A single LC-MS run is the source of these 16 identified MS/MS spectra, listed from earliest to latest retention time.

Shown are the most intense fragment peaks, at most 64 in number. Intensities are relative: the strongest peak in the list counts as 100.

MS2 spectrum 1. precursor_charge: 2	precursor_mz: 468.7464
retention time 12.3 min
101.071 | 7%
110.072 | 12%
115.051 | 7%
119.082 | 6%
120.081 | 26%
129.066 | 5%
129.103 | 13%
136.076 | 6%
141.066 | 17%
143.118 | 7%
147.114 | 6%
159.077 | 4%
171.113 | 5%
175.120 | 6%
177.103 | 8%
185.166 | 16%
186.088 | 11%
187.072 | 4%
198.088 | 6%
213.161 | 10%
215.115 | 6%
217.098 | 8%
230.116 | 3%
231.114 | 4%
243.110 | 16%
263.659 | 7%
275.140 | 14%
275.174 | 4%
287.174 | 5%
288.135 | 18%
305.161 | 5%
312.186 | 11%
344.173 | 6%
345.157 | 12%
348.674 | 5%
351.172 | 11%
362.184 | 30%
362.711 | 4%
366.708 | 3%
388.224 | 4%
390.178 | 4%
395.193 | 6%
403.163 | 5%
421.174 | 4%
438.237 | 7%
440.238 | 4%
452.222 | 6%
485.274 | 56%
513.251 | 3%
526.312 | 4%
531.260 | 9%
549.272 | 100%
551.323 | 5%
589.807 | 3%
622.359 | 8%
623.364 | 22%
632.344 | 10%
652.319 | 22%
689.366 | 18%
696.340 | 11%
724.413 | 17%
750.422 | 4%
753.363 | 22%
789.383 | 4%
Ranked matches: {"ADQALYGAK": 0.90}
Modified residues: none; Stretches of unproven order: A1-D2, G7-A8
What each peak is:
101.071	immonium Q
129.103	y1-H2O
136.076	immonium Y
147.114	y1
159.077	a2
187.072	b2
275.174	y3
438.237	y4
551.323	y5
622.359	y6
750.422	y7
Probably co-isolated: GGAGFPTGM(+15.99)K (2+, m/z 469.72): b2 115.051, b3 186.088, b4 243.110, y3 351.172, b5 390.178, y4 452.222, y5 549.272, y6 696.340, y7 753.363

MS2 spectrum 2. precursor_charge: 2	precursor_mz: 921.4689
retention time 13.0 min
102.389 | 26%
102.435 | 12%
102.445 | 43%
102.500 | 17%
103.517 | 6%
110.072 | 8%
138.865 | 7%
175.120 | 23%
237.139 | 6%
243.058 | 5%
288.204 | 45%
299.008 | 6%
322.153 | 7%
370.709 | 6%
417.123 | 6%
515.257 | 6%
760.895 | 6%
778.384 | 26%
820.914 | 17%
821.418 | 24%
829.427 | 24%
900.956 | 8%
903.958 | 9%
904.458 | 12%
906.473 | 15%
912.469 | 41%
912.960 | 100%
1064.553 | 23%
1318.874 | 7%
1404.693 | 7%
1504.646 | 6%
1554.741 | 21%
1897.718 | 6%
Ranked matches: {"SPHVNKDSREQFEIR": 0.90}
Modified residues: none; Stretches of unproven order: S1-P2, V4-D7, S8-R9, E10-E13
What each peak is:
110.072	immonium H
175.120	y1
288.204	y2
322.153	b3
760.895	y12(2+)
778.384	b7
820.914	y13-NH3(2+)
821.418	y6
829.427	y13(2+)
912.469	p-H2O(2+)
912.960	p-NH3(2+)
1064.553	y8
1404.693	y11-NH3
1554.741	b13

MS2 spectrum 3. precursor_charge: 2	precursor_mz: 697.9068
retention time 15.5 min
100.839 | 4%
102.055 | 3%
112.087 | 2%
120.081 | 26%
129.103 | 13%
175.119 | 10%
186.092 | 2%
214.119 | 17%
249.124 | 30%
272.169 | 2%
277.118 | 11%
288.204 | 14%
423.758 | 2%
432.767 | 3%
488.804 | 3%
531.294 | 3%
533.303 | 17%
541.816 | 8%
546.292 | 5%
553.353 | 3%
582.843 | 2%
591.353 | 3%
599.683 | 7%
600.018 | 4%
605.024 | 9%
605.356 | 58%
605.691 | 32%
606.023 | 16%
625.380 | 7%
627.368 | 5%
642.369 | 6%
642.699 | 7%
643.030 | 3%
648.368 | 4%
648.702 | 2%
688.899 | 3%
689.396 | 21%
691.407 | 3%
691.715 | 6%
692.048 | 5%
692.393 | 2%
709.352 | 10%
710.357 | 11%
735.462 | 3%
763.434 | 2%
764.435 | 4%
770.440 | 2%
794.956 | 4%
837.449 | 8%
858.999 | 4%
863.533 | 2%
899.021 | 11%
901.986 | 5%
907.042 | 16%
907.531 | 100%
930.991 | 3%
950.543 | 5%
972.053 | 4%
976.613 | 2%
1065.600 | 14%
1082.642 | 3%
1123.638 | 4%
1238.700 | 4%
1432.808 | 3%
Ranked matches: {"VNVPGFRPGKAPR": 0.99}
Modified residues: none; Stretches of unproven order: P4-R7, P8-A11
What each peak is:
112.087	immonium R-NH3
120.081	immonium F
175.119	y1
214.119	b2
272.169	y2
533.303	y10-NH3(2+)
541.816	y10(2+)
582.843	y11-NH3(2+)
591.353	y11(2+)
625.380	y6
648.368	y12(2+)
688.899	p-H2O(2+)
689.396	p-NH3(2+)
770.440	b7
1065.600	y10-NH3
1082.642	y10
1123.638	b11

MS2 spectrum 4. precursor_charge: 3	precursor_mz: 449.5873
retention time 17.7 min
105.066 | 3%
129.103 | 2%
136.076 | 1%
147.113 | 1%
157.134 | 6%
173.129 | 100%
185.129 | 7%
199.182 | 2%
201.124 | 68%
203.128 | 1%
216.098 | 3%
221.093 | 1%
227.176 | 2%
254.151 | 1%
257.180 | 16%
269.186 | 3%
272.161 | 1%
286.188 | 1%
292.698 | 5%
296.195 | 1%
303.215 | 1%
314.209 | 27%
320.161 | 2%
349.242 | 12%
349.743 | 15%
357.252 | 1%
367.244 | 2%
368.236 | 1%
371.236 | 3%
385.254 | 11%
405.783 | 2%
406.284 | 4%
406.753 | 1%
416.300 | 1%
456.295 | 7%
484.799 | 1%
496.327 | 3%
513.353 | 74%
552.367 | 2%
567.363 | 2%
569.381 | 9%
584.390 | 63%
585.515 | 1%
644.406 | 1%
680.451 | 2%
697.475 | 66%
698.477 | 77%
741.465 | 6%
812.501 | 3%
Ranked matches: {"SQYGVAPELVRK": 0.90}
Modified residues: none; Stretches of unproven order: S1-Q2, G4-V5, E8-V10
What each peak is:
129.103	y1-H2O
136.076	immonium Y
147.113	y1
216.098	b2
286.188	y2-NH3
303.215	y2
371.236	y6(2+)
385.254	y3-NH3
406.753	y7(2+)
484.799	y9(2+)
644.406	y5
741.465	y6
812.501	y7

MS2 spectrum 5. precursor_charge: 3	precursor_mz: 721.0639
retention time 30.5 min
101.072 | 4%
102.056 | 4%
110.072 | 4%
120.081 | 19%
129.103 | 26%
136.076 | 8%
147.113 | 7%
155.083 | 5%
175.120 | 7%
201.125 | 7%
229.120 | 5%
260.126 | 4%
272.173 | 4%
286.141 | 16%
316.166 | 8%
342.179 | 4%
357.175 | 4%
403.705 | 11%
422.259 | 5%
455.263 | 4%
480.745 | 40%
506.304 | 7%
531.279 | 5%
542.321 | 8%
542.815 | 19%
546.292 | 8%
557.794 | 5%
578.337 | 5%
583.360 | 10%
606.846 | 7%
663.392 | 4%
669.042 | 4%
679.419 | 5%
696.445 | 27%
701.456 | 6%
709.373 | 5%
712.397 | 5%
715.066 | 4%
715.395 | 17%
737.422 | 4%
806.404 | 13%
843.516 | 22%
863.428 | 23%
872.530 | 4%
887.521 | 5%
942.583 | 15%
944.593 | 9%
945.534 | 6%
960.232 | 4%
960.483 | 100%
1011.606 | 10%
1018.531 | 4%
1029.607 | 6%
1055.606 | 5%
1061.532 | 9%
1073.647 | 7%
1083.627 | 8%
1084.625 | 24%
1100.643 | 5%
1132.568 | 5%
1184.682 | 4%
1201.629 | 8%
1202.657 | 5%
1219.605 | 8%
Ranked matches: {"KINQVIFVSATPGPYELER": 0.99}
Modified residues: none; Stretches of unproven order: K1-V5, P14-Y15, E16-E18
What each peak is:
101.072	immonium Q
102.056	immonium E
120.081	immonium F
136.076	immonium Y
155.083	int(PG)
175.120	y1
260.126	int(SAT)
342.179	int(NQV)
403.705	y6(2+)
422.259	b7(2+)
455.263	int(INQV)
480.745	y8(2+)
506.304	b9-H2O(2+)
542.321	b10-NH3(2+)
546.292	y4
583.360	b5
679.419	b6-NH3
696.445	b6
715.066	p-H2O(3+)
715.395	p-NH3(3+)
806.404	y6
843.516	b7
863.428	y7
942.583	b8
960.483	y8
1011.606	b9-H2O
1029.607	b9
1061.532	y9
1083.627	b10-NH3
1100.643	b10
1132.568	y10
1184.682	b11-NH3
1219.605	y11

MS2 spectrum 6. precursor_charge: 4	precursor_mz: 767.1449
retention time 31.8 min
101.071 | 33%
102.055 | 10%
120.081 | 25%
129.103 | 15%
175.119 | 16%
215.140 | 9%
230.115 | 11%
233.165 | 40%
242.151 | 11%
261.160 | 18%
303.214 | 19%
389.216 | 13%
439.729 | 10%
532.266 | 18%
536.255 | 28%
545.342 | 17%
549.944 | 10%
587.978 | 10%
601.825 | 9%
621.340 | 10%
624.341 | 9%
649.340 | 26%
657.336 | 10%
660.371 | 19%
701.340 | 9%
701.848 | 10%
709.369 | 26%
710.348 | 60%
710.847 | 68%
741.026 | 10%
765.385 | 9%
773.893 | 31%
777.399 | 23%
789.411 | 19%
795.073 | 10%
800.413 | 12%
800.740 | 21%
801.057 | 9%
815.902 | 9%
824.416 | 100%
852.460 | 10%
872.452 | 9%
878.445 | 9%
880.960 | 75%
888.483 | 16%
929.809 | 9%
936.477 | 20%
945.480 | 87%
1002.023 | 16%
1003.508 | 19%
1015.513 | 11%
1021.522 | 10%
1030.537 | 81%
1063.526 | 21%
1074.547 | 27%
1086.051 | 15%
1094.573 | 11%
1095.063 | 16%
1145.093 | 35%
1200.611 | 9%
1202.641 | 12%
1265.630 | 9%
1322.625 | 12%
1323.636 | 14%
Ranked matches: {"FLQM(+15.99)IQTQGLELTESQKADVEDLEKR": 0.99}
Modified residues: oxidation on M4; Stretches of unproven order: F1-L2, S15-Q16, L23-E24
What each peak is:
101.071	immonium Q
102.055	immonium E
120.081	immonium F
175.119	y1
215.140	int(LT)
230.115	int(QT)
233.165	a2
242.151	int(LQ)
261.160	b2
303.214	y2
389.216	b3
536.255	b4
545.342	y4
549.944	y14(3+)
601.825	y10(2+)
621.340	a5
649.340	b5
657.336	y11-NH3(2+)
660.371	y5
709.369	y12(2+)
765.385	y13-NH3(2+)
773.893	y13(2+)
777.399	b6
789.411	y6
815.902	y14-NH3(2+)
824.416	y14(2+)
872.452	y15-NH3(2+)
878.445	b7
880.960	y15(2+)
888.483	y7
936.477	y16-H2O(2+)
945.480	y16(2+)
1002.023	y17(2+)
1003.508	y8
1021.522	y18-H2O(2+)
1030.537	y18(2+)
1063.526	b9
1074.547	y9
1086.051	y19-NH3(2+)
1094.573	y19(2+)
1145.093	y20(2+)
1200.611	y21-NH3(2+)
1202.641	y10

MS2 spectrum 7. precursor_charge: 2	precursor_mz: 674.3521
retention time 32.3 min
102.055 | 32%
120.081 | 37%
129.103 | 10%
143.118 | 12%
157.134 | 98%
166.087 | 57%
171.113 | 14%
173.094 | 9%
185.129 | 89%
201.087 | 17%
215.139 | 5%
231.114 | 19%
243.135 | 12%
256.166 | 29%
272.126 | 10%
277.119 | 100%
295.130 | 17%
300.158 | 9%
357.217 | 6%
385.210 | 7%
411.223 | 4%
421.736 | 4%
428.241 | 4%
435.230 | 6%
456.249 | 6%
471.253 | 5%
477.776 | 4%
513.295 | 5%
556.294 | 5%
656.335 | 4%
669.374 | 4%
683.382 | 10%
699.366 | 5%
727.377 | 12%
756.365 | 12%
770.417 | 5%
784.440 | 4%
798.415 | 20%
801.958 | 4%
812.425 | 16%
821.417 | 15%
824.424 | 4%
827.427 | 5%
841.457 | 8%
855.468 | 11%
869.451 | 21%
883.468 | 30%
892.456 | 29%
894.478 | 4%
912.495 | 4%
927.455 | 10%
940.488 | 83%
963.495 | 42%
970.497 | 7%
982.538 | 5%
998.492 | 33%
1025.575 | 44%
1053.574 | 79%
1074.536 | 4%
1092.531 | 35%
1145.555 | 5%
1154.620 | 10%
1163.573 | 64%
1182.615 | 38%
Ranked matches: {"ALAEAAREAGLEF": 0.99}
Modified residues: none; Stretches of unproven order: A1-L2
What each peak is:
102.055	immonium E
120.081	immonium F
143.118	int(GL-CO)
157.134	a2
166.087	y1
171.113	int(GL)
173.094	int(AE-CO)
185.129	b2
201.087	int(AE)
215.139	int(LE-CO)
243.135	int(LE)
256.166	b3
272.126	int(AEA)
277.119	y2-H2O
295.130	y2
300.158	int(GLE)
385.210	b4
456.249	b5
683.382	b7
812.425	b8
821.417	y7
855.468	a9
883.468	b9
892.456	y8
912.495	a10
940.488	b10
963.495	y9
1025.575	a11
1053.574	b11
1092.531	y10
1145.555	y11-H2O
1154.620	a12
1163.573	y11
1182.615	b12

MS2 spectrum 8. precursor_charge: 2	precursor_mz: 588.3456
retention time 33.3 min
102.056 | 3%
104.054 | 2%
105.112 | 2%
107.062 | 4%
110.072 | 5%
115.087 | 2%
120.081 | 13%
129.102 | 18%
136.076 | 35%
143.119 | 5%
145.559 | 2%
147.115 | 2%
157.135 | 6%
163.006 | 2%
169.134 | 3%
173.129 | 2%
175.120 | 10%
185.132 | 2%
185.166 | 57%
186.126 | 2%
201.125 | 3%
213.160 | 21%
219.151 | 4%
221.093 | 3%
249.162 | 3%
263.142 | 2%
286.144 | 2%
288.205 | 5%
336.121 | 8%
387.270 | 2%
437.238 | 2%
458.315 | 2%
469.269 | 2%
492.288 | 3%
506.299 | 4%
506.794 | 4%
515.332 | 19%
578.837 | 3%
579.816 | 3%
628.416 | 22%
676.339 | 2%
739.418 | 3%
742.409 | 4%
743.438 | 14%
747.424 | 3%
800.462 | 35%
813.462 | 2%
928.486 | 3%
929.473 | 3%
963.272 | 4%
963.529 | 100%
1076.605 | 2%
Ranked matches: {"VIYGDLGAVLR": 0.99}
Modified residues: none; Stretches of unproven order: none
What each peak is:
136.076	immonium Y
175.120	y1
185.166	a2
213.160	b2
221.093	int(YG)
288.205	y2
336.121	int(YGD)
387.270	y3
458.315	y4
515.332	y5
628.416	y6
743.438	y7
800.462	y8
963.529	y9
1076.605	y10

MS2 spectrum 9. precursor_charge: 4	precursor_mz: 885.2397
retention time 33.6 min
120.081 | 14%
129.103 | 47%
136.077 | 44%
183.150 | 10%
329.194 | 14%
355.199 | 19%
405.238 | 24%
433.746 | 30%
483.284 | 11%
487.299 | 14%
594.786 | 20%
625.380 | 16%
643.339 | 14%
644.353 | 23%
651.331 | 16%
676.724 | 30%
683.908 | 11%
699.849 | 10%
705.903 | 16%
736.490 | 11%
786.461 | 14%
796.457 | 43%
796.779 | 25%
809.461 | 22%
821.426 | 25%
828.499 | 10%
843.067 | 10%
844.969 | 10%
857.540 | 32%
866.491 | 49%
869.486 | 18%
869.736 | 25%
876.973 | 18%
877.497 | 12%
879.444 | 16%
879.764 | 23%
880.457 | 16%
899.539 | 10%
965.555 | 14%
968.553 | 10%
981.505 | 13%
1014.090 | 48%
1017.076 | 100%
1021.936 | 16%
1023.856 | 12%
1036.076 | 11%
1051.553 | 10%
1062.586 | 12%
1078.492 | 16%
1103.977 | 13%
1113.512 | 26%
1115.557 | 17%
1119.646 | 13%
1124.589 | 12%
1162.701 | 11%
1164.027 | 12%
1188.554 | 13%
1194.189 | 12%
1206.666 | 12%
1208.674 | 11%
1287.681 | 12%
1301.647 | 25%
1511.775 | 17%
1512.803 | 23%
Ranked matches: {"M(+15.99)VELLDRGEELPIPIKGQVIYYVGPSPAKPGR": 0.90}
Modified residues: oxidation on M1; Stretches of unproven order: M1-E10, P14-K16, G17-Y22, P25-S26, P27-K29, P30-R32
What each peak is:
136.077	immonium Y
329.194	y3
405.238	y8(2+)
433.746	y9(2+)
483.284	y10(2+)
594.786	b10(2+)
625.380	y6
651.331	b11(2+)
699.849	b12(2+)
809.461	y8
844.969	y16(2+)
866.491	y9
965.555	y10
1014.090	y19(2+)
1188.554	b10
1301.647	b11
1511.775	b13

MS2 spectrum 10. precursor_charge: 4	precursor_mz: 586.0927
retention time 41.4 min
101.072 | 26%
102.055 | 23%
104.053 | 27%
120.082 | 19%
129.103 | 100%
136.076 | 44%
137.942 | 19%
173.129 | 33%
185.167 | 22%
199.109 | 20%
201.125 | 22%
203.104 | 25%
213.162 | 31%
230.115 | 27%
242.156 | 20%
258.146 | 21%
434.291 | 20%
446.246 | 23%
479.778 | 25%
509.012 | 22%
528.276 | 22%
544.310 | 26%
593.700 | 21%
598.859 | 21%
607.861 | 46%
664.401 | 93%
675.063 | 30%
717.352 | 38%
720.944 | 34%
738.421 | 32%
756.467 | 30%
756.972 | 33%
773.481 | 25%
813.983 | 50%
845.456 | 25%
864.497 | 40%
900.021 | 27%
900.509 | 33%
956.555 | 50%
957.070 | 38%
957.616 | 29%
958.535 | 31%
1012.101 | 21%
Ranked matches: {"ISTQLATDALLEQAIKEIKQK": 0.99}
Modified residues: none; Stretches of unproven order: I1-S2, T3-Q4, E12-Q13, A14-I15, K16-K21
What each peak is:
101.072	immonium Q
102.055	immonium E
129.103	y1-H2O
173.129	a2
201.125	b2
258.146	y2-NH3
598.859	y10-H2O(2+)
607.861	y10(2+)
664.401	y11(2+)
720.944	y12(2+)
756.467	y13(2+)
756.972	y13(2+) iso1
773.481	y6
813.983	y14(2+)
864.497	y15(2+)
900.021	y16(2+)
956.555	y17(2+)
957.616	y8

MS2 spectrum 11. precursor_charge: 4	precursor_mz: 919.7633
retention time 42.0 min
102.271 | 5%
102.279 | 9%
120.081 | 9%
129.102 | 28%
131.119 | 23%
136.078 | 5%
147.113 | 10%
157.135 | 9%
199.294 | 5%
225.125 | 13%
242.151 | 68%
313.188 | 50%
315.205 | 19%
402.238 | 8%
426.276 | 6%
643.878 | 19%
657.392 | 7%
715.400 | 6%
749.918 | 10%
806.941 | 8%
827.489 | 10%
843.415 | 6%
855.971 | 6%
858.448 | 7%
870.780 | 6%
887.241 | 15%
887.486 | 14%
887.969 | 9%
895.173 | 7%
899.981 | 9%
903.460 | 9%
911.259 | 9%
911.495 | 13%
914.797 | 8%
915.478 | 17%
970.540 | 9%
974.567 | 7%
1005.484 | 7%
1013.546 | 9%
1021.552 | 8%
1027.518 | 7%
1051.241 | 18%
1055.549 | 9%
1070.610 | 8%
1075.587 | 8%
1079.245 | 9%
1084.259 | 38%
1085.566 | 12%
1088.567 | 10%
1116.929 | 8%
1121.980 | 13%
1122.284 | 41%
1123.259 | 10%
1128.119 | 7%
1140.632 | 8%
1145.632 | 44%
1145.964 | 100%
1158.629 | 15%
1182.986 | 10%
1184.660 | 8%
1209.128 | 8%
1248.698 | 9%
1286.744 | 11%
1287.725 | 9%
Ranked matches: {"IQAIVNELNGEKIDVIKWNPDPSKFVAAALSPAK": 0.90}
Modified residues: none; Stretches of unproven order: I1-Q2, N6-K17, P20-D21, P22-K24, V26-A27, A28-L30, P32-A33
What each peak is:
120.081	immonium F
129.102	y1-H2O
147.113	y1
225.125	b2-NH3
242.151	b2
313.188	b3
315.205	y3
402.238	y4
426.276	b4
643.878	y13(2+)
657.392	y7
749.918	y15(2+)
806.941	y16(2+)
827.489	y9
899.981	y17(2+)
974.567	y10
1051.241	y29(3+)
1084.259	y30(3+)
1145.632	y32(3+)
1145.964	y32(3+) iso1
1286.744	y13

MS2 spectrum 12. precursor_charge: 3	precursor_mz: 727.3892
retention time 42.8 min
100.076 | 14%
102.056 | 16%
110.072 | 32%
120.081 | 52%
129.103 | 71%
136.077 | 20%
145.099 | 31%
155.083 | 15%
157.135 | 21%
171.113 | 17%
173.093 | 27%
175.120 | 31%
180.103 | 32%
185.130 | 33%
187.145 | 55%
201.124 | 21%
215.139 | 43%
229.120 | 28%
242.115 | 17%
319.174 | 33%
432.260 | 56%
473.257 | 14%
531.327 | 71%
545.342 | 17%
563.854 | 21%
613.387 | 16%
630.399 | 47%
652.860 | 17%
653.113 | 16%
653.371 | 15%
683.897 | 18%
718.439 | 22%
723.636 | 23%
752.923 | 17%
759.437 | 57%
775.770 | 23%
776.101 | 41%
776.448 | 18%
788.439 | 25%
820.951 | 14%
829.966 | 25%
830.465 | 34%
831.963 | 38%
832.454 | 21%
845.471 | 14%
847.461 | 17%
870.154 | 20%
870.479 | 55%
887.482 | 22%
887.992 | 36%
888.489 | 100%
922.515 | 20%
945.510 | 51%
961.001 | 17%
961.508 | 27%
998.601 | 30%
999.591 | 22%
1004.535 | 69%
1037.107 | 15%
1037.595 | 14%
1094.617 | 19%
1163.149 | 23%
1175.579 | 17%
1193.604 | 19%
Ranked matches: {"ATSFDVRFPATVEEVVLSGR": 0.99}
Modified residues: none; Stretches of unproven order: A1-T2, S3-F4, V6-T11, S18-G19
What each peak is:
102.056	immonium E
120.081	immonium F
145.099	a2
155.083	b2-H2O
173.093	b2
175.120	y1
201.124	int(TV)
229.120	int(VE)
242.115	b3-H2O
319.174	y3
432.260	y4
531.327	y5
630.399	y6
759.437	y7
829.966	y15(2+)
830.465	y15(2+) iso1
870.479	y8-H2O
887.482	y16(2+)
887.992	y16(2+) iso1
888.489	y8
1004.535	y18(2+)
1175.579	b11-H2O
1193.604	b11

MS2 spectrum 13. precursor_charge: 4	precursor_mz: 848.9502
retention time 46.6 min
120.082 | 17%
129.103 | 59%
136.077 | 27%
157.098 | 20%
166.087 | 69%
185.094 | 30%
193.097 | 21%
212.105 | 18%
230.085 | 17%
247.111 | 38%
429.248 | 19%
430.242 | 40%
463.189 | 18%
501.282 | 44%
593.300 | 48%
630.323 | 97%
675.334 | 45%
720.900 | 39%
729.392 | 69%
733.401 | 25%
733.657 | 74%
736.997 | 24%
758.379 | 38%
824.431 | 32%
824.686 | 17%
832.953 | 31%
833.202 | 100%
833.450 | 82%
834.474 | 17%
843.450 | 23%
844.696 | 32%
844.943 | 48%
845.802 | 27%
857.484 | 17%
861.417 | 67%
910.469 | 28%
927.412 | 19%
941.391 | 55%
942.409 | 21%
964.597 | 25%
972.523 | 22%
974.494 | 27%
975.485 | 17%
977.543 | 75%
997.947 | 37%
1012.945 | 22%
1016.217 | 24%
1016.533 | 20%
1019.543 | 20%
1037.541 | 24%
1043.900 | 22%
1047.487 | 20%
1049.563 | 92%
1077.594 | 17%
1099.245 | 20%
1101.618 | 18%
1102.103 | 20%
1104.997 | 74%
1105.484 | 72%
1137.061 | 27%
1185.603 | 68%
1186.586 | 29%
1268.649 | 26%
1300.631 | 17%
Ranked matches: {"VM(+15.99)TDPIADFLTRIRNANTVYLDKVEAPASR": 0.90}
Modified residues: oxidation on M2; Stretches of unproven order: V1-M2, T3-D4, P5-L21, P27-R30
What each peak is:
120.082	immonium F
136.077	immonium Y
247.111	b2
429.248	y8(2+)
430.242	y4
463.189	b4
501.282	y5
630.323	y6
729.392	y7
832.953	p-CH4SO(4+)
833.202	p-CH4SO(4+) iso1
833.450	p-CH4SO(4+) iso2
844.696	p-NH3(4+)
844.943	p-NH3(4+) iso1
857.484	y8
972.523	y9
977.543	y26(3+)
1049.563	y28(3+)
1268.649	b22(2+)

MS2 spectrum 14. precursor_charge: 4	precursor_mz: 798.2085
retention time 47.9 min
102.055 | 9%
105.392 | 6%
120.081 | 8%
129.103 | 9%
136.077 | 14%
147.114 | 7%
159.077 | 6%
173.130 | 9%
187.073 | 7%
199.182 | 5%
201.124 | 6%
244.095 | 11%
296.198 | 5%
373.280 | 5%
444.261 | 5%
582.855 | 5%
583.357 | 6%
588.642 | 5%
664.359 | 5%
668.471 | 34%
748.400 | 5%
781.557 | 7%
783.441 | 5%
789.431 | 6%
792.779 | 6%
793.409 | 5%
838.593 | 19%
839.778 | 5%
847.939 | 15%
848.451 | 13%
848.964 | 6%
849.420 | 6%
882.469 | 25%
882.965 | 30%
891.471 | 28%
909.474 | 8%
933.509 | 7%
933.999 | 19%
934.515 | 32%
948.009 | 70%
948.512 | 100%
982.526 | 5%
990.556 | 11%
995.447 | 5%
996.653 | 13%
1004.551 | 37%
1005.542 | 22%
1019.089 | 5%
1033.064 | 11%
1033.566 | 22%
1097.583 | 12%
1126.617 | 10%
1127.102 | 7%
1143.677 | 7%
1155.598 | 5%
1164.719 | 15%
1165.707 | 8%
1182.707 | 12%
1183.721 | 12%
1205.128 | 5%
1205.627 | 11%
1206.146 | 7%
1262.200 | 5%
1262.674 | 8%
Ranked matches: {"RLGLSSGEFLDRYTVSLIGEGTGLPVVLLK": 0.90}
Modified residues: none; Stretches of unproven order: R1-V15, G21-G23, P25-V27
What each peak is:
102.055	immonium E
120.081	immonium F
129.103	y1-H2O
136.077	immonium Y
147.114	y1
159.077	int(GT)
173.130	int(LS-CO)
187.073	int(GE)
201.124	int(LS)
244.095	int(GEG)
296.198	int(PVV)
373.280	y3
582.855	y12-H2O(2+)
583.357	y12-NH3(2+)
668.471	y6
781.557	y7
847.939	b15(2+)
882.469	b16-H2O(2+)
882.965	b16-NH3(2+)
891.471	b16(2+)
948.009	b17(2+)
948.512	b17(2+) iso1
996.653	y10
1004.551	b18(2+)
1033.064	b19(2+)
1033.566	b19(2+) iso1
1097.583	b20(2+)
1164.719	y12-H2O
1182.707	y12
1205.128	b23(2+)
1205.627	b23(2+) iso1

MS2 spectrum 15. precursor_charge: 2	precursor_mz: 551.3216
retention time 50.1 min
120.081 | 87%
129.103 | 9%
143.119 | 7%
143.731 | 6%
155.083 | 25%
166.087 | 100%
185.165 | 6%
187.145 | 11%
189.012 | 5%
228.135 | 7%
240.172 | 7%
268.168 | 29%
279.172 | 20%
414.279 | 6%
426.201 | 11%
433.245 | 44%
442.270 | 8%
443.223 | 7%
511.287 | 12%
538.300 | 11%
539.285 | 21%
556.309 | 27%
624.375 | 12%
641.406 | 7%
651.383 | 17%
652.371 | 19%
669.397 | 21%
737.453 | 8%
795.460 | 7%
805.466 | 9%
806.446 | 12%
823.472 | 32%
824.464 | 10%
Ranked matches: {"LTGGLNLPGLF": 0.90, "LTGGLNIPGLF": 0.10}
Leucine and isoleucine cannot be told apart here.
Modified residues: none; Stretches of unproven order: L1-L5, P8-G9
What each peak is, taking the likeliest candidate:
120.081	immonium F
155.083	int(PG)
166.087	y1
187.145	a2
228.135	int(LN)
268.168	int(LPG)
279.172	y2
433.245	y4
442.270	b5
538.300	b6-H2O
539.285	b6-NH3
556.309	b6
641.406	a7
651.383	b7-H2O
652.371	b7-NH3
669.397	b7
805.466	b9-H2O
806.446	b9-NH3
823.472	b9

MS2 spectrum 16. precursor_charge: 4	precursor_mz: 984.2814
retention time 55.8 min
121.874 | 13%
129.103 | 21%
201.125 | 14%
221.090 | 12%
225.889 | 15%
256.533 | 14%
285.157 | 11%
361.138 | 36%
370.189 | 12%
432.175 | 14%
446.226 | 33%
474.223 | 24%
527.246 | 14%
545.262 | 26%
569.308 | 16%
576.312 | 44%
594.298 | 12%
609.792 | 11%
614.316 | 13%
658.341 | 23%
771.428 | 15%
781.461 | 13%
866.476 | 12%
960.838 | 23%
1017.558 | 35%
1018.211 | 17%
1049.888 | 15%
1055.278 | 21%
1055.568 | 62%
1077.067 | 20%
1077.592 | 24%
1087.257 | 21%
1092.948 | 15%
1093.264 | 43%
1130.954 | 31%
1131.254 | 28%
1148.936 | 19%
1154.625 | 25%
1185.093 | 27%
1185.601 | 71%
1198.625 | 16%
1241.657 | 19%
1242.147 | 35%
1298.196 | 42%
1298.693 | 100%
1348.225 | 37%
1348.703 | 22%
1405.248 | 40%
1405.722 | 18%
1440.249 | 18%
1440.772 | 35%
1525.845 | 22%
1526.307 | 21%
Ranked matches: {"SGTDIALLNGLANVIISEGLVNKEFVDTRTEGFEALK": 0.90}
Modified residues: none; Stretches of unproven order: S1-D4, N9-L11, A12-V14, S17-E18, G19-D27, T28-K37
What each peak is:
129.103	y1-H2O
285.157	int(LNG)
361.138	b4
446.226	a5
474.223	b5
527.246	b6-H2O
545.262	b6
576.312	y10(2+)
658.341	b7
771.428	b8
1055.568	b11
1077.067	y19(2+)
1092.948	y30(3+)
1185.093	y21(2+)
1185.601	y21(2+) iso1
1241.657	y22(2+)
1298.196	y23(2+)
1298.693	y23(2+) iso1
1348.703	y12-NH3
1440.249	y26(2+)

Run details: Derived from Desulfofundulus sp. TPOSR. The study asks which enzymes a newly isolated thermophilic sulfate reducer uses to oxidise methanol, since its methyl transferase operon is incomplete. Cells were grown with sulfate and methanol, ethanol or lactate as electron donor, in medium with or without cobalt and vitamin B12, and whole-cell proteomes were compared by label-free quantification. Sample conditions: strain: TPOSR (DSM 110707); genome: GCF_011393055.1; material: cells; treatment: lactate (20 mM) as electron donor; time: mid-exponential phase. The peptides result from digestion with trypsin. Spectra were recorded on Orbitrap Exploris 480 using HCD fragmentation.